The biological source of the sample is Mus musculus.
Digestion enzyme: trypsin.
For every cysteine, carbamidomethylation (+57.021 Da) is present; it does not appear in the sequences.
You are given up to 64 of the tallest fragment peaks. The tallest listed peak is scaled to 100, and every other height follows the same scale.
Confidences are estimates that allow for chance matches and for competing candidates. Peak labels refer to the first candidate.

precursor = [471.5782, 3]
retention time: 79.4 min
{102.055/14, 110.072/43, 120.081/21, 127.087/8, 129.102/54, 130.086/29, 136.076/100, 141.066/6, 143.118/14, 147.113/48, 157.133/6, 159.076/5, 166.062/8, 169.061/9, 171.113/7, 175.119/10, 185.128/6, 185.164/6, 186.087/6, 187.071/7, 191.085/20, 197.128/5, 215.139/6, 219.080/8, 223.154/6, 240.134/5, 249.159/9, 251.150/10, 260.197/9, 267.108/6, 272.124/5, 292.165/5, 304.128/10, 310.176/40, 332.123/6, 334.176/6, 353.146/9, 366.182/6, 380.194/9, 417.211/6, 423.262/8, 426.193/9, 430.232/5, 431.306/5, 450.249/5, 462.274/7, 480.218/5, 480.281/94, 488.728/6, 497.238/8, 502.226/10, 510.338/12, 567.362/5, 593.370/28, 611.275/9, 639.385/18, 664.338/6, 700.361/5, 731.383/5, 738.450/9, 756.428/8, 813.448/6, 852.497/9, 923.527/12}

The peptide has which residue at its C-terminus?
Lysine (K).

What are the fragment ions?
147.113 → y1
260.197 → y2
510.338 → y4
639.385 → y5
738.450 → y6
852.497 → y7
923.527 → y8
462.274 → y8++
219.080 → b2
129.102 → y1-H2O
130.086 → y1-NH3
497.238 → b6-CH4SO
611.275 → b7-CH4SO
191.085 → a2
450.249 → parent-CH4SO+++
272.124 → internal DGV
380.194 → internal EHI
480.218 → internal NVEH
102.055 → E immonium
110.072 → H immonium

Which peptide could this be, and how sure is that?
M(+15.99)ADGVANVEHILK
ID confidence: near certain
Likely interfering peptide: EGYLGLYK, 2+, precursor 471.75. Ions: b2 187.071, y2 310.176, y3 423.262, y4 480.281, y6 756.428, y7 813.448